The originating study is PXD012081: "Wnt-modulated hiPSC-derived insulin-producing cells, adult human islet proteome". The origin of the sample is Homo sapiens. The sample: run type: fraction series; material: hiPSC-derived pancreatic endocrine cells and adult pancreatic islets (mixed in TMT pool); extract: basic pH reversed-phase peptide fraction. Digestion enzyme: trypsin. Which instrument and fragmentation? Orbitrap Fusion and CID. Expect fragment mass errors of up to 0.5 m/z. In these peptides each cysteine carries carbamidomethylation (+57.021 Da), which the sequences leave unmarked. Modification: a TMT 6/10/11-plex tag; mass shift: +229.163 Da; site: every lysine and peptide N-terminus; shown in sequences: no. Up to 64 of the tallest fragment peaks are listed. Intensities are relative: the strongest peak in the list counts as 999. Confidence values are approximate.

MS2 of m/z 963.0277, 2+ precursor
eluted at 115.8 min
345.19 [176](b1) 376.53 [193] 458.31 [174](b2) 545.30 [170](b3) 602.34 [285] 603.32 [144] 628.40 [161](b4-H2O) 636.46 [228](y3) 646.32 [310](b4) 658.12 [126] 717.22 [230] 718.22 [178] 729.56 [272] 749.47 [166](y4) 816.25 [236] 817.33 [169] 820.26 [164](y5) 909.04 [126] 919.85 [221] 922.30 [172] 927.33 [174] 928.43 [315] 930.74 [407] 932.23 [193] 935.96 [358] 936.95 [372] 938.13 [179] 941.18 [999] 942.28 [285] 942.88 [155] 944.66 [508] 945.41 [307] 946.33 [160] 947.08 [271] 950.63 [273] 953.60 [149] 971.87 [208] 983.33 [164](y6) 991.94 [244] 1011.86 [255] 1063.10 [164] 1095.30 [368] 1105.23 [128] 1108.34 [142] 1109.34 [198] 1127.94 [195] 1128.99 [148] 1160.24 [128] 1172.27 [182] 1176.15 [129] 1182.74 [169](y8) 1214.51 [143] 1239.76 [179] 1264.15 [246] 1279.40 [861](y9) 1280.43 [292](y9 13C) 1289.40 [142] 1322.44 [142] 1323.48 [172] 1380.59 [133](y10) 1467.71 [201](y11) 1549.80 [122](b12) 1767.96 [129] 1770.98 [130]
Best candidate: DLSTPAQYALMEK (confidence 99%)
PTMs: only the fixed ones; Formula: C80[13C]8H143N17[15N]2O26S; Calculated mass: 1924.0381 Da; Precursor mass error: +1.4 ppm; Explained intensity: 24%; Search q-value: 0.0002; Organism: Homo sapiens; Neutral mass: 1924.041 Da